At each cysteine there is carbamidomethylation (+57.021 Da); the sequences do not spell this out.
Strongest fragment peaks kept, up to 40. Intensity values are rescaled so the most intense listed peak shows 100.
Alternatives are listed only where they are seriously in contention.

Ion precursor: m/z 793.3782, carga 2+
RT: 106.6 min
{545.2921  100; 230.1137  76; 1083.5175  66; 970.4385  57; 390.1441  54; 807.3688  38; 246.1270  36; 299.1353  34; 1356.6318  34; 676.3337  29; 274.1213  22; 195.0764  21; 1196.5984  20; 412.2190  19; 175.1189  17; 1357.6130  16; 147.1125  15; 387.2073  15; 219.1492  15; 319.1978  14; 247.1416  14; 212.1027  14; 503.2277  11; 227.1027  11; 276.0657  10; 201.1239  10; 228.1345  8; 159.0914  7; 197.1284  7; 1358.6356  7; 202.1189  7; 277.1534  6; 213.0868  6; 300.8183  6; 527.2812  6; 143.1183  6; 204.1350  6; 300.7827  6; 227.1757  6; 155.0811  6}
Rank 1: TQCILYMMPETAK (0.99)
Mods: only the fixed ones
Calculated mass: 1584.7350 Da
Share of listed intensity explained: 76%
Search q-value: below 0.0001
Protein's organism: Rattus norvegicus
Neutral mass: 1584.742 Da
Marked peaks: {"147.1125": "y1+", "201.1239": "y2-NH3+", "202.1189": "a2+", "212.1027": "b2-H2O+", "213.0868": "b2-NH3+", "227.1027": "int. PE", "227.1757": "int. IL", "230.1137": "b2+", "246.1270": "int. CI-CO", "274.1213": "int. CI", "277.1534": "int. LY", "319.1978": "y3+", "387.2073": "int. CIL", "390.1441": "b3+", "503.2277": "b4+", "527.2812": "y5-H2O+", "545.2921": "y5+", "676.3337": "y6+", "807.3688": "y7+", "970.4385": "y8+", "1083.5175": "y9+", "1196.5984": "y10+", "1356.6318": "y11+"}

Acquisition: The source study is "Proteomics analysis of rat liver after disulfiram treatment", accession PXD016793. The origin of the sample is Rattus norvegicus. Recorded for this sample: strain: Sprague-Dawley; material: liver; treatment: none (standard diet alone); dose: 0 mg/kg body weight; medium: standard diet; time: 12 weeks. Proteins were cut into peptides with trypsin. Tandem mass spectra were obtained on Q Exactive by means of HCD fragmentation.